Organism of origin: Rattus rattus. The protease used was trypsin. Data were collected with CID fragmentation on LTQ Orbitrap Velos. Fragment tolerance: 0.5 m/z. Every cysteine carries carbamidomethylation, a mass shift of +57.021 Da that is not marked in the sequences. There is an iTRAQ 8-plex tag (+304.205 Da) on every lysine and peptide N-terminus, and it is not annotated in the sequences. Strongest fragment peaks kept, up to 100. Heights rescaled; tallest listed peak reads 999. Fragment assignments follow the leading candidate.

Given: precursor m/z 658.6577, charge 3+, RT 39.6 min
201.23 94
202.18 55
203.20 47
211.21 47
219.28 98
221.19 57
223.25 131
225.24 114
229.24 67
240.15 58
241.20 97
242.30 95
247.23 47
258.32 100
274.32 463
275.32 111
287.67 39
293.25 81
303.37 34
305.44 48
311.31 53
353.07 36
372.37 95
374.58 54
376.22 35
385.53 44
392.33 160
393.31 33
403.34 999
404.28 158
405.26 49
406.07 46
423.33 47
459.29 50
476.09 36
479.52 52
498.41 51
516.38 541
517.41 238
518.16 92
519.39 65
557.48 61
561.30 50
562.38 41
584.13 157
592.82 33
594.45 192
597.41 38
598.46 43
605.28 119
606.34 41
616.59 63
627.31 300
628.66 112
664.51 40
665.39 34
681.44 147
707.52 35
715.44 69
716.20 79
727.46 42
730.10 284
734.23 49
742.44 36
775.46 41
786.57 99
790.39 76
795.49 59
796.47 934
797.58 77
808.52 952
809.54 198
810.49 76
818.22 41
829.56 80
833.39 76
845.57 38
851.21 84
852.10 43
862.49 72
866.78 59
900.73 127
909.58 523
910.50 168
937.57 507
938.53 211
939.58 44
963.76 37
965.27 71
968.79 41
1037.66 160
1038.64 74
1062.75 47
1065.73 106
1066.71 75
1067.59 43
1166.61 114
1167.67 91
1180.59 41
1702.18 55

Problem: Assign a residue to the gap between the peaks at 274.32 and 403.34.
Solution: Between the peaks lies a gap of 129.02, matching glutamate (E), for which the residue mass is 129.04.

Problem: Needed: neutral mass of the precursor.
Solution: Computed: 1972.951 Da. Method: (m/z − 1.00728) × 3.

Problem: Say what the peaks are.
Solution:
  274.32 y2 +VR
  403.34 y3 +E
  516.38 y4 +L
  808.52 y6 +YE
  937.57 y7 +E
  1065.73 y8 +Q
  392.33 b1 +S
  479.52 b2 +S
  594.45 b3 +D
  681.44 b4 +S
  796.47 b5 +D
  909.58 b6 +L
  1037.66 b7 +Q
  1166.61 b8 +E
  584.13 b8^2
  730.10 b10^2 +YE
  786.57 b11^2 +L
  851.21 b12^2 +E
  900.73 b13^2 +V
  498.41 y4-18
  393.31 b1 13C
  404.28 y3 13C
  517.41 y4 13C
  797.58 b5 13C
  809.54 y6 13C
  910.50 b6 13C
  938.53 y7 13C
  1038.64 b7 13C
  1066.71 y8 13C
  1167.67 b8 13C

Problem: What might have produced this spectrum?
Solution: SSDSDLQEYELEVR 0.99

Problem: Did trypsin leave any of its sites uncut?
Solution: The peptide contains none.

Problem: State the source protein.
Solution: Fibronectin type III domain containing 3B (Fndc3b, A0ABK0LL52, Rattus norvegicus), residues 260 to 273.

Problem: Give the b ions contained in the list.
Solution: b1, b2, b3, b4, b5, b6, b7, b8, b10, b11, b12 and b13.